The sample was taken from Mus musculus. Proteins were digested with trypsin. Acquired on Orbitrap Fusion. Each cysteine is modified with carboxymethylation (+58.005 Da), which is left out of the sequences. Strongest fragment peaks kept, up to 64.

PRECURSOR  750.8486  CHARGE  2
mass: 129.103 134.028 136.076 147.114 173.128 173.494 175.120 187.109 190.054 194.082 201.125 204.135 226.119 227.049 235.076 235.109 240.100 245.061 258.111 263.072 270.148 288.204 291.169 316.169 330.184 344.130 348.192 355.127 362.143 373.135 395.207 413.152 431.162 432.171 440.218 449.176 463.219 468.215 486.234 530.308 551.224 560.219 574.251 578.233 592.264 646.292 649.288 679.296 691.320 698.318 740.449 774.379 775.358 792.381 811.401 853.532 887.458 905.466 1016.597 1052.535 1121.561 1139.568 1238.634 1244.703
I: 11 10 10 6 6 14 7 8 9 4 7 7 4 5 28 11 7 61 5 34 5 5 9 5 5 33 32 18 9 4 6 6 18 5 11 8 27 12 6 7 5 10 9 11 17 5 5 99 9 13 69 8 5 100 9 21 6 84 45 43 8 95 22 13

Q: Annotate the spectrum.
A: 129.10 -> y1-H2O; 134.03 -> a1; 147.11 -> y1; 173.13 -> internal TV-CO; 187.11 -> y2-NH3; 201.13 -> internal TV; 204.14 -> y2; 235.08 -> a2; 235.11 -> internal SF; 245.06 -> b2-H2O; 263.07 -> b2; 291.17 -> y3; 330.18 -> y4-H2O; 344.13 -> b3-H2O; 348.19 -> y4; 362.14 -> b3; 431.16 -> b4-H2O; 449.18 -> b4; 463.22 -> y5; 574.25 -> y6-H2O; 578.23 -> b5-H2O; 592.26 -> y6; 679.30 -> y7; 691.32 -> b6-H2O; 774.38 -> y8-H2O; 775.36 -> y8-NH3; 792.38 -> y8; 887.46 -> y9-H2O; 905.47 -> y9; 1052.54 -> y10; 1121.56 -> y11-H2O; 1139.57 -> y11; 1238.63 -> y12

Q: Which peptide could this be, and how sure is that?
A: CTVSFLLSEDGSGK 99%
Another precursor seems to contribute: EQDIYLPIANVAR (2+, m/z 751.40): 175.12 -> y1; 258.11 -> b2; 530.31 -> y5; 649.29 -> b5; 740.45 -> y7; 853.53 -> y8; 1016.60 -> y9; 1244.70 -> y11